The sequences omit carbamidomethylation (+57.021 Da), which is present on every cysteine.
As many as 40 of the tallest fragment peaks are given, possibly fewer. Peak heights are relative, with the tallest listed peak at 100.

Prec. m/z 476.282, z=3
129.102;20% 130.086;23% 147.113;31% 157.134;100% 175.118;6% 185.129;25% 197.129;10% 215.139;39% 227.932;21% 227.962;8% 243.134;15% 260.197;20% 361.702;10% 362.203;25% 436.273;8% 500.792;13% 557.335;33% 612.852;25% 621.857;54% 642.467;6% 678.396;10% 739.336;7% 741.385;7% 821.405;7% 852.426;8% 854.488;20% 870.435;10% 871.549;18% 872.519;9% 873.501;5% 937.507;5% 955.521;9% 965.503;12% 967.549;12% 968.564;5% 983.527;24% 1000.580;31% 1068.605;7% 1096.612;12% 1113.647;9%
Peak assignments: 147.113 -> y1 +K, 260.197 -> y2 +L, 642.467 -> y5 +RLL, 436.273 -> y7 2+ +ND, 1000.580 -> y8 +E, 500.792 -> y8 2+, 557.335 -> y9 2+ +L, 621.857 -> y10 2+ +E, 678.396 -> y11 2+ +L, 185.129 -> b2 +AL, 129.102 -> y1-H2O, 130.086 -> y1-NH3, 612.852 -> y10-H2O 2+, 157.134 -> a2, 215.139 -> internal LE-CO, 243.134 -> internal LE
Top candidate: ALELENDRLLLK
Confidence: very strong
Modifications: none
Formula: C63H111N17O20
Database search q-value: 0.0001
Order taken from the database: N6-D7, R8-L10

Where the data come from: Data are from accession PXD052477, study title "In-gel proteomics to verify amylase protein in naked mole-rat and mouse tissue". The study covers Mus musculus and Heterocephalus glaber. Proteins were digested with trypsin. Precursors were fragmented using HCD; instrument: Orbitrap Exploris 480.